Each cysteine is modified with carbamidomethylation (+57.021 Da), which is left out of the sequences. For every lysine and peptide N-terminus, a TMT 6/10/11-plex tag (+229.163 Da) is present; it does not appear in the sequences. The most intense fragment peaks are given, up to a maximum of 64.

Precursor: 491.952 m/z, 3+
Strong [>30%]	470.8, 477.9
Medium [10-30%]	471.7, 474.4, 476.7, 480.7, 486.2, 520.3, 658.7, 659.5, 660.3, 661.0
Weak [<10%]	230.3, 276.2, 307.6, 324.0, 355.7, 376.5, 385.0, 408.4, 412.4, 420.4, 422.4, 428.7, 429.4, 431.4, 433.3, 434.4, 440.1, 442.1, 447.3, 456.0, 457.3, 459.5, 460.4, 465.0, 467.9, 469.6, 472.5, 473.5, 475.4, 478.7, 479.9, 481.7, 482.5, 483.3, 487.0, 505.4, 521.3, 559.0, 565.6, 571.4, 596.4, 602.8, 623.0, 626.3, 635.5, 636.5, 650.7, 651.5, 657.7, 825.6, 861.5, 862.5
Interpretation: NLRPEDSGK [99%]
Mods: only the fixed ones | Theoretical neutral mass: 1472.8353 Da | Explained intensity: 22% | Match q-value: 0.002 | Protein match: Fibroblast growth factor receptor-like 1 (FGFRL1, Q8N441) | Taxon: Homo sapiens
Interpreted peaks:
- 420.4: b5²⁺
- 431.4: y6²⁺
- 433.3: y2
- 457.3: b2
- 477.9: b6²⁺
- 486.2: precursor-H2O³⁺
- 520.3: y3
- 635.5: y4
- 636.5: y4 iso1
- 861.5: y6
- 862.5: y6 iso1

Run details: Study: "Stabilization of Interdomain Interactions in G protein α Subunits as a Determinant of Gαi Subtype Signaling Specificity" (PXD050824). The sample was sourced from Homo sapiens. Proteins were proteolysed with trypsin. Spectra were acquired by CID fragmentation; the instrument was Orbitrap Fusion. Fragment m/z values are accurate only to about 0.5.